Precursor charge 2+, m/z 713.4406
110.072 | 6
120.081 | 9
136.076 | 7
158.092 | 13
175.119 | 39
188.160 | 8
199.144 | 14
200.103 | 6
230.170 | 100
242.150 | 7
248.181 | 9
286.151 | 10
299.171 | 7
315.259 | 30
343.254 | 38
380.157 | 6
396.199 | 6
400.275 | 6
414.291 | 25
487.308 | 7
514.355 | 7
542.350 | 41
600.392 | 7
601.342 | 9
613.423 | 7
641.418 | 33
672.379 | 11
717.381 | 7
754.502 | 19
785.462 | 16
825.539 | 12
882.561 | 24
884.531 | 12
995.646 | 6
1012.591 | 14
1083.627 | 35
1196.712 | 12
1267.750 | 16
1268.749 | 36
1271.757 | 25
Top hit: (tmt)-LAQVLAGLQQR
Match confidence: 99%
Lower-ranked matches: -
Calculated monoisotopic mass: 1424.8666 Da; Precursor mass error: +0.0 ppm; Share of listed intensity explained: 74%; Bonds covered: 9 of 10; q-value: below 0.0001; Order taken from the database: none
Peak assignments: {"158.092": "y1-NH3", "175.119": "y1", "200.103": "internal AQ", "230.170": "tag ion", "242.150": "internal LQ", "286.151": "y2-NH3", "299.171": "internal AQV", "315.259": "a1", "343.254": "b1", "414.291": "b2", "514.355": "a3", "542.350": "b3", "601.342": "y5", "613.423": "a4", "641.418": "b4", "672.379": "y6", "754.502": "b5", "785.462": "y7", "825.539": "b6", "882.561": "b7", "884.531": "y8", "995.646": "b8", "1012.591": "y9", "1083.627": "y10"}

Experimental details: The sample derives from Synechococcus elongatus PCC 7942 = FACHB-805. Sample details: strain: PCC 7942. Cleavage enzyme: trypsin. Which instrument? Q Exactive HF.